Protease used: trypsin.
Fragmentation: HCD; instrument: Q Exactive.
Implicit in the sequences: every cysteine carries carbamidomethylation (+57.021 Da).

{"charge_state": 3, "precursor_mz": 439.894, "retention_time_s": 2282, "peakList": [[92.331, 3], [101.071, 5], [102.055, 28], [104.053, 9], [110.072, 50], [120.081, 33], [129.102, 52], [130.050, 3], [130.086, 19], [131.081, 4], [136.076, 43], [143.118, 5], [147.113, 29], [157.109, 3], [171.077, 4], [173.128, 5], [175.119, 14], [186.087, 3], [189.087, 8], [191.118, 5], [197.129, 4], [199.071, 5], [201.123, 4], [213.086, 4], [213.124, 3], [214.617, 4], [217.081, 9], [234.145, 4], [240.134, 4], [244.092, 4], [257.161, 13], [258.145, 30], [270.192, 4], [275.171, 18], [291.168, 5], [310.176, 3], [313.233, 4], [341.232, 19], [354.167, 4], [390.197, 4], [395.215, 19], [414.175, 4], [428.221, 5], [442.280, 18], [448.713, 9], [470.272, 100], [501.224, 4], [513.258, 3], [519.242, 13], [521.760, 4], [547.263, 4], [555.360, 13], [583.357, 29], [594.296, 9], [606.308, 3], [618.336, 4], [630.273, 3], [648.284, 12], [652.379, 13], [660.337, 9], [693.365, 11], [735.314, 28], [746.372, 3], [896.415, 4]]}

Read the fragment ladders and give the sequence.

The precursor, m/z 439.894 with charge state 3+, has neutral mass 1316.660 Da.

The y-ion series, read from the C-terminus, with a start of 19.018 (water plus a proton):
y1 147.113: +128.095 = K
y2 275.171: +128.058 = Q
y3 390.197: +115.026 = D
y4 519.242: +129.045 = E
y5 648.284: +129.042 = E
y6 735.314: +87.030 = S
MH+ exceeds the last y ion by 582.35, corresponding to an unresolved gap

The b series goes from the N-terminus, and its starting value is a proton (1.007):
b2 270.192: +269.185 = a gap that fits L/I + R (order open)
b3 341.232: +71.040 = A
b4 470.272: +129.040 = E
b5 583.357: +113.085 = L/I

Result: [gap 269.185]AELSEEDQK, incomplete where a mass is shown. Mass does not tell L from I, so L stands for either.

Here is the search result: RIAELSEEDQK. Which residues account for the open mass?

- RI: calculated 269.185, observed 269.185
Its calculated mass is 1316.657 Da, and the precursor gives 1316.660.

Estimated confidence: firm
Marked peaks:
m/z 101.071: imm Q
m/z 102.055: imm E
m/z 129.102: y1-H2O+
m/z 130.086: y1-NH3+
m/z 147.113: y1+
m/z 173.128: int(LS-CO)
m/z 189.087: int(SE-CO)
m/z 199.071: int(SE-H2O)
m/z 201.123: int(LS)
m/z 217.081: int(SE)
m/z 244.092: int(DQ)
m/z 257.161: y2-H2O+
m/z 258.145: y2-NH3+
m/z 270.192: b2+
m/z 275.171: y2+
m/z 313.233: a3+
m/z 341.232: b3+
m/z 390.197: y3+
m/z 442.280: a4+
m/z 470.272: b4+
m/z 519.242: y4+
m/z 555.360: a5+
m/z 583.357: b5+
m/z 630.273: y5-H2O+
m/z 648.284: y5+
m/z 652.379: b6-H2O+
m/z 735.314: y6+